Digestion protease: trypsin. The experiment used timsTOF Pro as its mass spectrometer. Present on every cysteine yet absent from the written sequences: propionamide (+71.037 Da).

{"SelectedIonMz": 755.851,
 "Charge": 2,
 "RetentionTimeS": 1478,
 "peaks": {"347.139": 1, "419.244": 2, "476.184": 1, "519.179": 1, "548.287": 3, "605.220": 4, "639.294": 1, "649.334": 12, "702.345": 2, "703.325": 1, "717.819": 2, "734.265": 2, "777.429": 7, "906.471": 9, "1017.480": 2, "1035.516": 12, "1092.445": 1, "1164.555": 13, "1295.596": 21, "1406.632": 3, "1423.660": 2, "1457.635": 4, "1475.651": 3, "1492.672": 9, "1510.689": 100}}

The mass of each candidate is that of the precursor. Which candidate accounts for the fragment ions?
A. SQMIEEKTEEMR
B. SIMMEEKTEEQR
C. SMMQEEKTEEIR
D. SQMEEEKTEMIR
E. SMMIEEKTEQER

Chosen: D (SQMEEEKTEMIR). Matching the b and y ions to the spectrum gives 4 for A, 1 for B, 1 for C, 14 for D and 1 for E.

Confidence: 0.99
Fragment assignments: 347.139 is b3, 419.244 is y3, 476.184 is b4, 519.179 is internal MEEE, 548.287 is y4, 605.220 is b5, 639.294 is y10-18(2+), 649.334 is y5, 703.325 is y11-18(2+), 734.265 is b6, 777.429 is y6, 906.471 is y7, 1035.516 is y8, 1092.445 is b9, 1164.555 is y9, 1295.596 is y10, 1406.632 is y11-17, 1423.660 is y11, 1510.689 is parent